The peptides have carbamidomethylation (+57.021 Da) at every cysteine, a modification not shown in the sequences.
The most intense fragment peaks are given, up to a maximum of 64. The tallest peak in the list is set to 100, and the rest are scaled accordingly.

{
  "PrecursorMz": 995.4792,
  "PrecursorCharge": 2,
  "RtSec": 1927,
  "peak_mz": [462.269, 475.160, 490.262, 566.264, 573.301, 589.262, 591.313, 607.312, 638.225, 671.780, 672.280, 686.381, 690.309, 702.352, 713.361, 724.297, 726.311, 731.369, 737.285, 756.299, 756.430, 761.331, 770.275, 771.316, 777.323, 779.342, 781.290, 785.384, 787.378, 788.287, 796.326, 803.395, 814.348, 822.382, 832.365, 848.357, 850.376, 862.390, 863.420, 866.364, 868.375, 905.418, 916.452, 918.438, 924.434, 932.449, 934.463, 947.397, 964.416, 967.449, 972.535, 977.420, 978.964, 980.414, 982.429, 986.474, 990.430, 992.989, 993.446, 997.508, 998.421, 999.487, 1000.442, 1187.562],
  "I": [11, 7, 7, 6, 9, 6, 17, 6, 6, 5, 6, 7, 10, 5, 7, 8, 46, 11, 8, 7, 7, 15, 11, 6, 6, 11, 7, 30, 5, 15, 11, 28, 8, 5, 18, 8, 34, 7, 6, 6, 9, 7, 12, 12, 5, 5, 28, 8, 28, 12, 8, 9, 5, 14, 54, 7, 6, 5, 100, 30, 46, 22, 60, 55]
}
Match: ALQEM[+15.9949]TIPTASEAQEQAR, 0.90
Elemental formula: C81H136N24O32S | Calculated monoisotopic mass: 1988.9473 Da | Error: -1.7 ppm | Share of listed intensity explained: 14% | Observed mass: 1988.944 Da
Peak identities: y6 (702.352), y11 (1187.562), b5 (589.262), b6 +T (690.309), b7 +I (803.395), b7-H2O (785.384), precursor-H2O++ (986.474)

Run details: Organism(s): Arabidopsis thaliana. Sample conditions: extract: IgG bead affinity purification, in-gel tryptic digest. Digestion enzyme: trypsin. Source instrument: maXis.